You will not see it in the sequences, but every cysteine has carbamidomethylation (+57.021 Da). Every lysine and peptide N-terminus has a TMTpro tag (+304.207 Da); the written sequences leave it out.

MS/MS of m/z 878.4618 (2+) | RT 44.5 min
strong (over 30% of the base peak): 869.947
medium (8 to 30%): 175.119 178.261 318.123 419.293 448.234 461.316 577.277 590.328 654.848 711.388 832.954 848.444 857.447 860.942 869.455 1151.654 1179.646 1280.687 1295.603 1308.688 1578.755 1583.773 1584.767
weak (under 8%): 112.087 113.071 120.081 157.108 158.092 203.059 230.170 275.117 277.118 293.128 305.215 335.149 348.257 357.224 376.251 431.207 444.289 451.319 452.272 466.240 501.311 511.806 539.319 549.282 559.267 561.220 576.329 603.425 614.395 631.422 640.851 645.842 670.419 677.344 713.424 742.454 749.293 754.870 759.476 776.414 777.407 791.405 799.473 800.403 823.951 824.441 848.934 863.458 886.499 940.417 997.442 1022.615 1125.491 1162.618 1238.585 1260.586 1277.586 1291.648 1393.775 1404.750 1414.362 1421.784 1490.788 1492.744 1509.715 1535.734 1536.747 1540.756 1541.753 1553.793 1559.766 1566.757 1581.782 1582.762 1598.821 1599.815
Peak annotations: prec-NH3++ = 869.947, y1+ = 175.119, y11+ = 1295.603, b9++ = 654.848, prec-H2O++ = 869.455, y3+ = 448.234, b9+ = 1308.688, b8+ = 1179.646, a9+ = 1280.687, b8++ = 590.328, b1+ = 461.316, y4+ = 577.277, y2-NH3+ = 318.123, a8+ = 1151.654, b10++ = 711.388, b9-NH3+ = 1291.648, y8+ = 997.442, a10+ = 1393.775, y1-NH3+ = 158.092, y10+ = 1238.585, b4-NH3+ = 742.454, y3-NH3+ = 431.207, imm R-NH3 = 112.087, b8-NH3+ = 1162.618, intact tag = 305.215, b3-NH3+ = 614.395, y9+ = 1125.491, a3+ = 603.425, b10+ = 1421.784, b4+ = 759.476, b11++ = 791.405, y2+ = 335.149, imm F = 120.081, b5-NH3+ = 799.473, b9-H2O++ = 645.842, b6++ = 452.272, b2-NH3+ = 501.311, y11-H2O+ = 1277.586, y4-H2O+ = 559.267, y7+ = 940.417, b10-NH3+ = 1404.750, b6-NH3+ = 886.499, int(FE) = 277.118, b3+ = 631.422, y1-H2O+ = 157.108
Ranked matches: {"RGLQGSFEELCR": "confident, 99%"}
Modifications: only the fixed ones
Formula: C68[13C]7H123N21[15N]2O23S
Theoretical neutral mass: 1754.9058 Da
Mass error: +1.8 ppm
Bonds covered: 10 of 11
Protein match: Long-chain-fatty-acid--CoA ligase 1 (Acsl1, P41216)
Location: 616-627
Observed mass: 1754.909 Da
Order not fixed by the main ion series: F7-E8

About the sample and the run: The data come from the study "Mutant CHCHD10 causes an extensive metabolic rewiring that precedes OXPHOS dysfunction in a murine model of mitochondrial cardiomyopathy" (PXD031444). Sample organism: Mus musculus. The proteins had been digested by trypsin. Peptides were fragmented with HCD and the spectra were recorded on Orbitrap Fusion Lumos.